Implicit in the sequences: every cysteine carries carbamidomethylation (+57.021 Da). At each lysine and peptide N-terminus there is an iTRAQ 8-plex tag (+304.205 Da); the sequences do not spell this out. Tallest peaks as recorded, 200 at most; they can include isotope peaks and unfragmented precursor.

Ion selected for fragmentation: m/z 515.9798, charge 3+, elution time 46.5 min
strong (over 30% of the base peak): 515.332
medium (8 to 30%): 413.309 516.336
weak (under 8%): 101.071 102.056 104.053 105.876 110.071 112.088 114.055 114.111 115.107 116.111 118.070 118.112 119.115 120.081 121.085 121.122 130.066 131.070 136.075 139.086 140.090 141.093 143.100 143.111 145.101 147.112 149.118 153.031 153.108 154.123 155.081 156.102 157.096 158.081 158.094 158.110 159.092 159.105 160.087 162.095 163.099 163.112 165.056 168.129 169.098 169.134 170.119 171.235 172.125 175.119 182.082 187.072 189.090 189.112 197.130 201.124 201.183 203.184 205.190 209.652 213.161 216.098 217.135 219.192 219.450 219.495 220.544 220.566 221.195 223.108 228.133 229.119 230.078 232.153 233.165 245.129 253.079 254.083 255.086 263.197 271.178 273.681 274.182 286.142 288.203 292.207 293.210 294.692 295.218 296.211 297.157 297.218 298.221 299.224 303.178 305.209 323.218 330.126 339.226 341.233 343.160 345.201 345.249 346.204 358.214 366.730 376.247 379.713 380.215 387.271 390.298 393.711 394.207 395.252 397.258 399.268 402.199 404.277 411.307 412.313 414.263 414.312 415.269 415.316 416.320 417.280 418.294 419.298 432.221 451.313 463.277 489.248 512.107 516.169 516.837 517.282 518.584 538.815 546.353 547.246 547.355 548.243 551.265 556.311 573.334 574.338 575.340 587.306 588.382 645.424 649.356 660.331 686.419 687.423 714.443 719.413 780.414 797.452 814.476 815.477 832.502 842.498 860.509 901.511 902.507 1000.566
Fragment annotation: 175.119 is y1 +R, 288.203 is y2 +L, 387.271 is y3 +V, 573.334 is y5 +GE, 686.419 is y6 +I, 814.476 is y7 +Q, 901.511 is y8 +S, 1000.566 is y9 +V, 418.294 is b1 +I, 546.353 is b2 +Q, 645.424 is b3 +V, 860.509 is b5 +SQ, 158.094 is y1-17, 271.178 is y2-17, 556.311 is y5-17, 797.452 is y7-17, 714.443 is b4-18, 842.498 is b5-18, 390.298 is a1, 101.071 is Imm-Q, 102.056 is Imm-E, 112.088 is Imm-R-17, 114.111 is tag reporter, 115.107 is tag reporter, 116.111 is tag reporter, 118.112 is tag reporter, 119.115 is tag reporter, 121.122 is tag reporter, 419.298 is b1+i, 547.355 is b2+i, 574.338 is y5+i, 575.340 is y5+2i, 687.423 is y6+i, 815.477 is y7+i, 902.507 is y8+i
Call: IQVSQIGEVLR
Confidence in the match: almost certain, 99%
Close rivals: none
Monoisotopic mass: 1544.9193 Da | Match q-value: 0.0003 | Protein: Myosin essential light chain (C7M84_001377, A0A3R7N886) | Protein positions: 25-35 | Measured neutral mass: 1544.918 Da | Order not shown by the fragments: G7-E8

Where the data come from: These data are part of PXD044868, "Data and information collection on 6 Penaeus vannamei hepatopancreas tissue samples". The origin of the sample is Penaeus vannamei. Recorded for this sample: material: hepatopancreas; treatment: white spot syndrome virus infection; time: 12 h post infection. The protease here was trypsin. Mass spectrometer used: Q Exactive HF.